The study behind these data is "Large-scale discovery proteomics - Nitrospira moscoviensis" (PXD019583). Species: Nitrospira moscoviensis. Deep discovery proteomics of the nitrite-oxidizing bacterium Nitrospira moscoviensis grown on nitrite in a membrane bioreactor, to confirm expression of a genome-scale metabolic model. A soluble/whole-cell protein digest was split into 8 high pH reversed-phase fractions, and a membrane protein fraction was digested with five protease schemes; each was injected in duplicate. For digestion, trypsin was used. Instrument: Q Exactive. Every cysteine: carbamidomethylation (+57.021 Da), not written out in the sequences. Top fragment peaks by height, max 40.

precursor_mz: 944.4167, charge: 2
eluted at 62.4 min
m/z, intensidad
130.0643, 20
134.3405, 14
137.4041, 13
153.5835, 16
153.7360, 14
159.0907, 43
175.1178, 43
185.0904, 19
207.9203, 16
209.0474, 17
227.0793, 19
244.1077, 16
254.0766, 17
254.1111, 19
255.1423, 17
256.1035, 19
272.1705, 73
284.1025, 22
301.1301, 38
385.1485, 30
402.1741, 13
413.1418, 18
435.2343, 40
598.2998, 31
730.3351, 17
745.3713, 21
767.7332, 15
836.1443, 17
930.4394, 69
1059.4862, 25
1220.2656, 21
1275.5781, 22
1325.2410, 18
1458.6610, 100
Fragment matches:
y12	1458.66
y2	272.17
y7	930.44
imm. W	159.09
y1	175.12
y3	435.23
b3	301.13
y4	598.30
y8	1059.49
y5	745.37
internal PS	185.09
y2-NH3	255.14
b2	244.11
Proposed sequence: WGGEPSSQEGQFYYPR - 99%
Mods: none; Theoretical neutral mass: 1886.8224 Da; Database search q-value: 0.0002; Source protein: Putative NHL repeat protein (NITMOv2_1342, A0A0K2G9Z7); Species: Nitrospira moscoviensis; Neutral mass: 1886.819 Da; Order not shown by the fragments: W1-G2, P5-Q8, G10-Q11